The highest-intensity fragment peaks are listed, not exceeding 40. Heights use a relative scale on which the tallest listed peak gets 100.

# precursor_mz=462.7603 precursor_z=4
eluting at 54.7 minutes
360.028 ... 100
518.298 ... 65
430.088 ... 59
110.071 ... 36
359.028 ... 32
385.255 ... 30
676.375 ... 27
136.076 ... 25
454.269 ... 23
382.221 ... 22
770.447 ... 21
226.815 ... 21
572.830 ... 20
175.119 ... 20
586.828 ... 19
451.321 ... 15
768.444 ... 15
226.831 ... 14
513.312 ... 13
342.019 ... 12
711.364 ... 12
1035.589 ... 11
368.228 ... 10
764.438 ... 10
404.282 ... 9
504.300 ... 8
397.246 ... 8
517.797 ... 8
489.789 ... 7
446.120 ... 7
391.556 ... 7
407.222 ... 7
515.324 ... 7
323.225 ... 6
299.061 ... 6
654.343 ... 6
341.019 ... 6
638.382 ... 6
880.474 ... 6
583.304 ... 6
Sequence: [TMTpro]-RAFLDAGHYQPLR - 99%
Molecular formula: C78[13C]7H131N23[15N]2O21
Error: -0.3 ppm
Explained intensity: 41%
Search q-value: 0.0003
Measured neutral mass: 1847.012 Da
Labelled peaks: 175.119 is y1; 385.255 is y3; 513.312 is y4; 676.375 is y5; 407.222 is y6^2+; 454.269 is b5^2+; 489.789 is b6^2+; 1035.589 is b7; 518.298 is b7^2+; 586.828 is b8^2+; 391.556 is b8^3+; 368.228 is y3-17; 515.324 is b2-17; 110.071 is Imm-H; 136.076 is Imm-Y

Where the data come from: Enzymatic digestion was performed using trypsin. Run on Orbitrap Fusion Lumos.